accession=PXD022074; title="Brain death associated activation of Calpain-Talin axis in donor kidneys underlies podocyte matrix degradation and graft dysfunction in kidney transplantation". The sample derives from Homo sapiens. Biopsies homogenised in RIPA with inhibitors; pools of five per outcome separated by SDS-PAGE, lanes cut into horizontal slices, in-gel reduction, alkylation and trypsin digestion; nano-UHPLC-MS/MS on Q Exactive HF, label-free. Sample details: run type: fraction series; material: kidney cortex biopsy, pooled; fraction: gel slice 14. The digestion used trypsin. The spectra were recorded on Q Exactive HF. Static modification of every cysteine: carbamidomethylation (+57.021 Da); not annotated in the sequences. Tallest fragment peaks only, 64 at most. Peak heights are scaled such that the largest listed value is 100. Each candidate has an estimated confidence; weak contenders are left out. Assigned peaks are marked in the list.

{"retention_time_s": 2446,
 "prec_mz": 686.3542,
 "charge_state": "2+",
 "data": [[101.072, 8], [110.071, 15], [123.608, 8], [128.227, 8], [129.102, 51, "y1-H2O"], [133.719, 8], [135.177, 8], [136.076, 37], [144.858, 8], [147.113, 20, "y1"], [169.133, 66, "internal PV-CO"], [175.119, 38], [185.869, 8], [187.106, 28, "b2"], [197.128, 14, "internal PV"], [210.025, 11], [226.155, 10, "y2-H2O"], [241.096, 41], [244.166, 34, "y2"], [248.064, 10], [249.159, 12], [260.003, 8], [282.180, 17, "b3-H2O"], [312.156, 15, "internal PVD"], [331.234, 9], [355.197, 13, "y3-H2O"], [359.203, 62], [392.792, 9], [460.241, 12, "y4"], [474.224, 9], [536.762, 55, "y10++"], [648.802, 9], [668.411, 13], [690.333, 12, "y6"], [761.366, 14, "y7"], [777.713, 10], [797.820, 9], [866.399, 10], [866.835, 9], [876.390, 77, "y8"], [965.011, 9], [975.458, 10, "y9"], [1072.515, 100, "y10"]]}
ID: VSIPVDATESEPK, probability 0.99
Molecular formula: C59H98N14O23
Share of listed intensity explained: 59%
Source protein: Cotranscriptional regulator ARB2A (ARB2A, Q8WUF8)
Location: 122-134
Protein's organism: Homo sapiens
Residues the ladder does not order: V1-S2, T8-E9, S10-E11